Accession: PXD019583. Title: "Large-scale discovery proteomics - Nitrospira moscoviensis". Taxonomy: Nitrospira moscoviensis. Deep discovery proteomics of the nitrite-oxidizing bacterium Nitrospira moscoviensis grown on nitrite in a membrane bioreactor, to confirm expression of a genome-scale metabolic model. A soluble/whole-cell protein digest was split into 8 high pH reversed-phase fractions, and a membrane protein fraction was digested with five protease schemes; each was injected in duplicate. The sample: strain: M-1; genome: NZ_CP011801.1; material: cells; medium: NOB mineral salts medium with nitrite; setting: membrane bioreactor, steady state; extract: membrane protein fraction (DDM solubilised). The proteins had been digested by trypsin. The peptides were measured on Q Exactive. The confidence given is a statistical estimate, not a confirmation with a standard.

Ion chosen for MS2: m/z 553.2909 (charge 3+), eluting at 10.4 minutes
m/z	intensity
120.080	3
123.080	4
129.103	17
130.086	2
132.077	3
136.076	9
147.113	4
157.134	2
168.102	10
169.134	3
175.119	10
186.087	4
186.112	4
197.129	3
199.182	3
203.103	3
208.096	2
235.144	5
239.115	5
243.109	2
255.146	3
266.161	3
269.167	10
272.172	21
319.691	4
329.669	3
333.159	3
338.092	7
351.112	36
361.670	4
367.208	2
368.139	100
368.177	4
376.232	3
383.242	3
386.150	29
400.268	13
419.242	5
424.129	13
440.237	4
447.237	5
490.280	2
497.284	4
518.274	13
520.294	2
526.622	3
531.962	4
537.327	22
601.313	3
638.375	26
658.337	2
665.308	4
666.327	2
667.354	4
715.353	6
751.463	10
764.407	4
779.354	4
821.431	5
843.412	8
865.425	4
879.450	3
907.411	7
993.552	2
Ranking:
1. (fo)-RYVAM(ox)GGQITHKPR (confidence 80%)
Matched peaks:
175.119	y_1
272.172	y_2
400.268	y_3
537.327	y_4
269.167	y_4++
638.375	y_5
319.691	y_5++
751.463	y_6
376.232	y_6++
993.552	y_9
497.284	y_9++
447.237	b_3
518.274	b_4
665.308	b_5
333.159	b_5++
361.670	b_6++
779.354	b_7
907.411	b_8
255.146	y_2-NH3
383.242	y_3-NH3
601.313	b_5-CH4SO
658.337	b_6-CH4SO
715.353	b_7-CH4SO
843.412	b_8-CH4SO
419.242	a_3
490.280	a_4
531.962	precursor-CH4SO+++
243.109	int(GGQ)
367.208	int(THK)
136.076	imm Y